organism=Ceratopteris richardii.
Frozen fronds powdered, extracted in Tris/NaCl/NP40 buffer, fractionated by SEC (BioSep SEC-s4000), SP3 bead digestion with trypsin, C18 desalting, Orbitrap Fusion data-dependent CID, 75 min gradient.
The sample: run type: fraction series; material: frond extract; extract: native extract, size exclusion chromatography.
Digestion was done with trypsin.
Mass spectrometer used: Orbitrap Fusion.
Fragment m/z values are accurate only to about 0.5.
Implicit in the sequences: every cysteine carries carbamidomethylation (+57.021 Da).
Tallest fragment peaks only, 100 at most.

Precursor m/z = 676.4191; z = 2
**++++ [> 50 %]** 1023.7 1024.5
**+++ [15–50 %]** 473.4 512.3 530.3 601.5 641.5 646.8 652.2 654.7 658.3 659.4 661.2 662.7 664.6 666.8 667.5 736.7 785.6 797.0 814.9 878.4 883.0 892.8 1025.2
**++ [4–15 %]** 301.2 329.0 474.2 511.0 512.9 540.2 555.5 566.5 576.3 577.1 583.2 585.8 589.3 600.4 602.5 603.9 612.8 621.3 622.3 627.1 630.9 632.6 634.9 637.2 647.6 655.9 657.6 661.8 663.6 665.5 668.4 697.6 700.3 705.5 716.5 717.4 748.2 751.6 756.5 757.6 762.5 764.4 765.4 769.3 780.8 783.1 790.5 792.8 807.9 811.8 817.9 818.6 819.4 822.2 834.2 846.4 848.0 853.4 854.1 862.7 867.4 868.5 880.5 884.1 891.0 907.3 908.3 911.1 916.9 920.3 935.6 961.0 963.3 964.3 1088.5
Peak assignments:
ion	m/z
a4	301.2
b4	329.0
y4	530.3
y5	601.5
y5 iso1	602.5
p-H2O++	667.5
y6	700.3
b8	751.6
b10	935.6
y9	1023.7
y9 iso1	1024.5
Suggested sequence: SAGLPLLVAIEIR - 99%
Modified residues: none
Elemental formula: C62H110N16O17
Calculated monoisotopic mass: 1350.8235 Da
Error: +0.1 ppm
Intensity explained: 22%
Protein: SMP-30/Gluconolactonase/LRE-like region domain-containing protein (KP509_22G062100, A0A8T2S8X6)
Neutral mass: 1350.824 Da
Order taken from the database: S1-L4, P5-L7, E11-R13